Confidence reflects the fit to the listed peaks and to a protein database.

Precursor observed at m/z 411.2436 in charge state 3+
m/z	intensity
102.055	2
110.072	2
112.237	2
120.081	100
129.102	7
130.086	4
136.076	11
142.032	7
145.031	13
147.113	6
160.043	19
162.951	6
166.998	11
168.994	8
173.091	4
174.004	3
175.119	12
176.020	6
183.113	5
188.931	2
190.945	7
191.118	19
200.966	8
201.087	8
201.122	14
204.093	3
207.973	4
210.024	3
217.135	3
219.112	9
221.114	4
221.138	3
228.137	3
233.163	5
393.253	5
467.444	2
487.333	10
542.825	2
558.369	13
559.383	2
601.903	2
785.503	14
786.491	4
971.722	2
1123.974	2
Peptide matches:
1. FAEVGGLAALKR 0.99
Formula: C56H94N16O15
Theoretical neutral mass: 1230.7085 Da
Mass error: +0.4 ppm
Bond coverage: 6 of 11
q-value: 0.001
Stretches of unproven order: E3-V4, G5-L7, A9-K11
Fragment ions:
| m/z | ion |
|---|---|
| 102.055 | Imm-E |
| 120.081 | Imm-F |
| 173.091 | internal AE-CO |
| 175.119 | y1 |
| 191.118 | a2 |
| 201.087 | internal AE |
| 219.112 | b2 |
| 393.253 | y8++ |
| 487.333 | y4 |
| 542.825 | y11++ |
| 558.369 | y5 |
| 785.503 | y8 |

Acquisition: Digest: trypsin. Tandem mass spectra were obtained on Orbitrap Fusion. Fragment peaks have been charge-reduced to 1+ wherever their charge could be determined.